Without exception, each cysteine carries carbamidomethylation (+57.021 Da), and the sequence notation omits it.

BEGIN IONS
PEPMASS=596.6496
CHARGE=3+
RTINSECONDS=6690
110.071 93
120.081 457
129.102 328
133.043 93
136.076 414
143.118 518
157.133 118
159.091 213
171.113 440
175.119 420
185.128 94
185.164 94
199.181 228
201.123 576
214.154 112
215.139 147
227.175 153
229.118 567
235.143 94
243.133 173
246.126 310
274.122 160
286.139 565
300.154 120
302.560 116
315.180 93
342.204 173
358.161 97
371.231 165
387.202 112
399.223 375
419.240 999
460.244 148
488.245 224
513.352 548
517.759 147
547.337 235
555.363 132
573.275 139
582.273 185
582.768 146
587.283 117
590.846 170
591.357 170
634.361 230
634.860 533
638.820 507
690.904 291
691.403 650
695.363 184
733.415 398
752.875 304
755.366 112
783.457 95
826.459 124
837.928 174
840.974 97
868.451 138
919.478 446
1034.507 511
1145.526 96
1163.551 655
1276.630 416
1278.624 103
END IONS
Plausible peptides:
* IGIDILEDGEWKPFR (99%)
Mods: none | Formula: C83H126N20O24 | Monoisotopic mass: 1786.9254 Da | Precursor mass error: +0.9 ppm | Share of listed intensity explained: 63% | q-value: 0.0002 | Protein: Protein Skeletor (GEV33_009495, A0A8J6HFP8) | Location: 2758-2772 | Observed mass: 1786.927 Da | Order taken from the database: G9-E10, P13-F14
Assignments: imm F = 120.081, a2 = 143.118, imm W = 159.091, b2 = 171.113, y1 = 175.119, int IL-CO = 199.181, int ID-CO = 201.123, int LE-CO = 215.139, int IL = 227.175, int ID = 229.118, int LE = 243.133, int GID = 286.139, int WK = 315.180, int IDI = 342.204, int LED = 358.161, a4 = 371.231, b4 = 399.223, y3 = 419.240, y7^2+ = 460.244, y8^2+ = 517.759, y4 = 547.337, y9-H2O^2+ = 573.275, y9^2+ = 582.273, y10^2+ = 638.820, y11^2+ = 695.363, y5 = 733.415, y12^2+ = 752.875, y14^2+ = 837.928, y7 = 919.478, y8 = 1034.507, y9 = 1163.551, y10 = 1276.630

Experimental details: Sample species: Tenebrio molitor. Recorded for this sample: material: ovary; time: 1 days post-eclosion. The proteins were cleaved with trypsin. Fragmentation was carried out by HCD, with Q Exactive HF as the instrument.